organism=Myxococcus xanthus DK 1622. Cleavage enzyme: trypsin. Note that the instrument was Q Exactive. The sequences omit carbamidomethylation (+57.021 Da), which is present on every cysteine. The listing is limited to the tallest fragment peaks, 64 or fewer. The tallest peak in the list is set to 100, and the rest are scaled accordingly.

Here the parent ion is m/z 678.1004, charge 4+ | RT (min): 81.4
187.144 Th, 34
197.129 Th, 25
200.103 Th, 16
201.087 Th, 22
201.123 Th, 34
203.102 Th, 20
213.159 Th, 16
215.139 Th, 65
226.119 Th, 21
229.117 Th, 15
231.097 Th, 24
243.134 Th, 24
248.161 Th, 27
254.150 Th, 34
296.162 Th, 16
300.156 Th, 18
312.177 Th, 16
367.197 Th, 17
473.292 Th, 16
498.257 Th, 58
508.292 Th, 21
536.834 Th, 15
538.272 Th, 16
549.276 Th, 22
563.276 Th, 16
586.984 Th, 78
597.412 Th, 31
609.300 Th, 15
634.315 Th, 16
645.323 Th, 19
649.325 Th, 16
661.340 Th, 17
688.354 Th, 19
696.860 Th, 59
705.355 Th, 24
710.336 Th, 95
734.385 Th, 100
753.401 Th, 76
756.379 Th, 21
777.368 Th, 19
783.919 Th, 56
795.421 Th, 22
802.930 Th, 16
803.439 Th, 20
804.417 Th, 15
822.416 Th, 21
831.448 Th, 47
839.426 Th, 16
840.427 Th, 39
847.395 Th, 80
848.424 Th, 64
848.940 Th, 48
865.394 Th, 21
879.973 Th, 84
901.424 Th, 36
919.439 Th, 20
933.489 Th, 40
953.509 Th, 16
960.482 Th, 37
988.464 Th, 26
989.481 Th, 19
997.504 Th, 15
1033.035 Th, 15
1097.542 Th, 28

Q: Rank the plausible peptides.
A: ITTEAEAQGLEVLGSIHLHPDWHR - confident

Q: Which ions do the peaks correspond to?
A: a2 (187.144), b2-H2O (197.129), int. AQ (200.103), int. EA (201.087), int. SI (201.123), int. TT (203.102), int. VL (213.159), b2 (215.139), int. EV (229.117), int. TE (231.097), int. LE (243.134), int. GLE (300.156), y2 (312.177), y3 (498.257), y8(2+) (549.276), y10(2+) (649.325), y5 (710.336), y12(2+) (734.385), y13(2+) (783.919), y14-H2O(2+) (839.426), y6 (847.395), b9 (901.424), y16(2+) (933.489), y7 (960.482), y17(2+) (997.504), y18(2+) (1033.035), y8 (1097.542)

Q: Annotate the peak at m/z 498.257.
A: The ion y3 gives the peak at m/z 498.257; it corresponds to the last 3 residues (WHR), charge 1+.

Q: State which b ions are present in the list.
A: b2 and b9.

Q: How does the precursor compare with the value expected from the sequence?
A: Error in ppm: +2.0 (calculated m/z 678.0990).